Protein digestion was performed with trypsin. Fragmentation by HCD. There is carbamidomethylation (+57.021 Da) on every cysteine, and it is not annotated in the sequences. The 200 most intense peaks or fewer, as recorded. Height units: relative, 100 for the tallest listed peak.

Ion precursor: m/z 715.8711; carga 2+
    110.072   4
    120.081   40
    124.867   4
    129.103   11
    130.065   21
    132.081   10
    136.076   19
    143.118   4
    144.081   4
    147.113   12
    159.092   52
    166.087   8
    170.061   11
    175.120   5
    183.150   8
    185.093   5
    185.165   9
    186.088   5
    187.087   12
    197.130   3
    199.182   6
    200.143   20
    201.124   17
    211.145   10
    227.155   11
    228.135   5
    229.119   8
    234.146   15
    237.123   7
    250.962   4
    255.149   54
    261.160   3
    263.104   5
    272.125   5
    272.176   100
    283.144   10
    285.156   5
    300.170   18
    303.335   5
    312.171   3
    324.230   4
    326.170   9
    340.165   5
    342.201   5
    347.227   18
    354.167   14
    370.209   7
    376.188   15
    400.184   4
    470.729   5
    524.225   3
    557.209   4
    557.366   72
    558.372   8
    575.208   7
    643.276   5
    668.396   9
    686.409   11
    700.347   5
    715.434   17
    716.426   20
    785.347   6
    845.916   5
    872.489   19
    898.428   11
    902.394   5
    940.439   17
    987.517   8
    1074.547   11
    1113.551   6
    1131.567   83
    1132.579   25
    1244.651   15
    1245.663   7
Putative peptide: WLGSDWEPILSK (high, 99%)
Elemental formula: C68H99N15O19; Calculated mass: 1429.7242 Da; Precursor mass error: +2.4 ppm; Share of listed intensity explained: 53%; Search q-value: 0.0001
Peak labels:
y1 +K 147.11
y2 +S 234.15
y3 +L 347.23
y5 +PI 557.37
y6 +E 686.41
y7 +W 872.49
y8 +D 987.52
y9 +S 1074.55
y10 +G 1131.57
y11 +L 1244.65
b2 +WL 300.17
y1-H2O 129.10
y6-H2O 668.40
y10-H2O 1113.55
a2 272.18
internal-PI-CO 183.15
internal-LS 201.12
internal-PI 211.15
internal-PIL 324.23
imm. W 159.09
y5 isotope 558.37
y10 isotope 1132.58
y11 isotope 1245.66